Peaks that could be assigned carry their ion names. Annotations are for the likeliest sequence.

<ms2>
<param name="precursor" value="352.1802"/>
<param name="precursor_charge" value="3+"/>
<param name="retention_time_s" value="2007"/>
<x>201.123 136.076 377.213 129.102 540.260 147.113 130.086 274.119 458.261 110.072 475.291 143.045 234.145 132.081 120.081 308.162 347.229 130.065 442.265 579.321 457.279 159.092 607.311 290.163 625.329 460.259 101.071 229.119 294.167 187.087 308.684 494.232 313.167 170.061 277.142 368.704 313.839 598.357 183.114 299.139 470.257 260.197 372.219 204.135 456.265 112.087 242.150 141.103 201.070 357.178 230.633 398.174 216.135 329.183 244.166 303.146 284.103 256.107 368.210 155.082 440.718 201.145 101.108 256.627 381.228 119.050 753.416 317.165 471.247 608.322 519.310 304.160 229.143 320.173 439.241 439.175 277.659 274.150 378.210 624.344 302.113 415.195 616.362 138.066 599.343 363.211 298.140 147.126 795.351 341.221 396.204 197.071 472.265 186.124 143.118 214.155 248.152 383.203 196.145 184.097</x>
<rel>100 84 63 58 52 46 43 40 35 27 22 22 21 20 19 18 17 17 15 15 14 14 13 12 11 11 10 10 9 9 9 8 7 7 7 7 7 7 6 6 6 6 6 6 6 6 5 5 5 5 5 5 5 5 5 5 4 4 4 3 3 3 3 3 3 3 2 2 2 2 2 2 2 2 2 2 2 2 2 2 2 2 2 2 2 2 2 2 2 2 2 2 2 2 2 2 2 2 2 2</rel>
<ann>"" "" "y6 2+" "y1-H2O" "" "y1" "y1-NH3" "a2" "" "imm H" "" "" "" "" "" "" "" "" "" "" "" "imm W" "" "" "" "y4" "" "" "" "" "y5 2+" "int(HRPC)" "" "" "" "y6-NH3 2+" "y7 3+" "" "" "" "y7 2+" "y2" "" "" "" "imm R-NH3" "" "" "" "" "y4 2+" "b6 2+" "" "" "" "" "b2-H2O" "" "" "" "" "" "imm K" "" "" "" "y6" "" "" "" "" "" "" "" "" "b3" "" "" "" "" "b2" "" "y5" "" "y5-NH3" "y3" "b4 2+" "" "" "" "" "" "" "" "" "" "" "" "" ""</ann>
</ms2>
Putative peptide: DWHRPCLK, 99%
Modified residues: none | Precursor mass error: +0.9 ppm | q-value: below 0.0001 | From protein: Cysteine-rich protein 1 (Crip1, P63254) | Order not shown by the fragments: none

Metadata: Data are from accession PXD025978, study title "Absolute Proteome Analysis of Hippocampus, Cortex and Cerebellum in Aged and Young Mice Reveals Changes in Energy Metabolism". The sample was obtained from Mus musculus. Recorded for this sample: strain: C57BL/10J; extract: SDS lysate, MED FASP LysC and trypsin digest. Enzymatic digestion was performed using trypsin. Spectra were acquired by HCD fragmentation; the instrument was Q Exactive HF.